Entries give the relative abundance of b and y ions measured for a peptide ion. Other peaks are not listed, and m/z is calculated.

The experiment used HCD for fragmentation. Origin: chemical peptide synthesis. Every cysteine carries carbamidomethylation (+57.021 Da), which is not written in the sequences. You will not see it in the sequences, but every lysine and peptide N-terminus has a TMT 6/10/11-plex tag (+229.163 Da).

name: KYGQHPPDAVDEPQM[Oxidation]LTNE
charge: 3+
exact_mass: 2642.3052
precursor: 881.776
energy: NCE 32
mz: [148.060, 262.103, 363.151, 375.749, 468.289, 476.235, 536.819, 585.345, 587.428, 623.271, 691.385, 726.904, 750.491, 751.329, 776.438, 807.513, 833.951, 848.382, 898.473, 935.571, 946.999, 1011.028, 1072.630, 1084.546, 1381.763]
intensity: [400, 3000, 1600, 100, 1100, 600, 6899, 1200, 1300, 300, 5000, 2200, 300, 100, 3101, 300, 7998, 700, 10000, 1600, 500, 2900, 5098, 600, 100]
annotation: ["y1", "y2", "y3", "b2++", "b4++", "y4", "b5++", "b6++", "b1", "y5", "b8++", "b9++", "b2", "y6", "b10++", "b3", "b11++", "y7", "b12++", "b4", "b13++", "b14++", "b5", "b15++", "b8"]

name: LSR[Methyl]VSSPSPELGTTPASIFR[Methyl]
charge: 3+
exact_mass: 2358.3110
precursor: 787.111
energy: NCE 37
mz: [189.135, 300.705, 336.203, 343.254, 350.239, 352.708, 393.755, 403.232, 430.286, 437.271, 449.287, 485.798, 529.314, 536.319, 577.840, 600.403, 607.356, 642.361, 651.856, 698.904, 704.409, 727.414, 777.938, 786.503, 805.457, 828.462, 873.536, 906.504, 912.507, 956.023, 963.526, 965.523, 1057.620, 1076.610, 1205.652, 1283.716, 1302.705, 1389.737, 1396.800, 1453.821, 1486.790]
intensity: [4700, 600, 700, 700, 200, 2100, 500, 300, 300, 1600, 400, 300, 3799, 1200, 600, 100, 1400, 10000, 500, 2200, 7798, 2200, 900, 200, 1801, 800, 800, 1400, 100, 200, 4800, 1100, 1600, 1801, 600, 800, 800, 200, 100, 200, 200]
annotation: ["y1", "b3++", "y2", "b1", "b4++", "y6++", "b5++", "y7++", "b2", "b6++", "y3", "b7++", "b8++", "y4", "b9++", "b3", "y5", "b10++", "y12++", "b11++", "y6", "b12++", "b13++", "b5", "y7", "b14++", "b6", "y8", "b16++", "b17++", "y9", "y18++", "b8", "y10", "y11", "b10", "y12", "y13", "b11", "b12", "y14"]

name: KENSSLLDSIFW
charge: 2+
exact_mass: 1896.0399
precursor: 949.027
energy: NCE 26
mz: [205.097, 352.166, 552.282, 559.335, 587.428, 615.877, 673.390, 716.906, 773.448, 846.982, 1004.578, 1117.662, 1230.746, 1345.773, 1432.805, 1545.889]
intensity: [500, 2100, 100, 600, 200, 1400, 6499, 7500, 10000, 9302, 300, 600, 600, 700, 800, 1600]
annotation: ["y1", "y2", "y4", "b6++", "b1", "b7++", "b8++", "b9++", "b10++", "b11++", "b5", "b6", "b7", "b8", "b9", "b10"]

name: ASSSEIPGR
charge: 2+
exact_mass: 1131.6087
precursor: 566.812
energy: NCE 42
mz: [175.119, 301.207, 329.193, 388.239, 442.277, 475.271, 562.303, 658.352, 691.346, 745.384, 804.430, 832.416]
intensity: [6299, 1801, 3899, 800, 3999, 800, 2100, 500, 10000, 800, 2300, 1400]
annotation: ["y1", "b1", "y3", "b2", "y4", "b3", "b4", "y6", "b5", "y7", "b6", "y8"]

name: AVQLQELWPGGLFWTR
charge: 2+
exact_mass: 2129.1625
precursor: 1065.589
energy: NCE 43
mz: [175.119, 276.167, 301.207, 400.276, 462.246, 467.251, 528.334, 609.314, 641.418, 722.398, 769.477, 779.420, 836.441, 898.520, 915.489, 933.494, 1011.604, 1119.573, 1197.683, 1232.657, 1361.700, 1489.759, 1602.843]
intensity: [2700, 700, 10000, 6099, 800, 100, 7598, 500, 2300, 300, 2300, 300, 400, 3501, 100, 2800, 1500, 700, 200, 700, 300, 300, 200]
annotation: ["y1", "y2", "b1", "b2", "y3", "y8++", "b3", "y4", "b4", "y5", "b5", "y6", "y7", "b6", "y15++", "y8", "b7", "y9", "b8", "y10", "y11", "y12", "y13"]